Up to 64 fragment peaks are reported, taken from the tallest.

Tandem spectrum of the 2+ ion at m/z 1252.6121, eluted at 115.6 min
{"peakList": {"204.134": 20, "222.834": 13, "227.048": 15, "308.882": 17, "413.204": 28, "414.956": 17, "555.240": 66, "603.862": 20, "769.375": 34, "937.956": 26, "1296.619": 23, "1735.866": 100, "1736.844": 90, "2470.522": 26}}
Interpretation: QTDIDPVPETLSDNNNLTYGIGK (weak, 60%)
Fragment assignments: y2 (204.134), y16 (1735.866), b7 (769.375), b12 (1296.619), b5-18 (555.240)

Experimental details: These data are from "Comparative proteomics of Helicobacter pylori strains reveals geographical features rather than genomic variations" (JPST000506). Conditions of this sample: organism: Helicobacter pylori. The sample was digested using trypsin.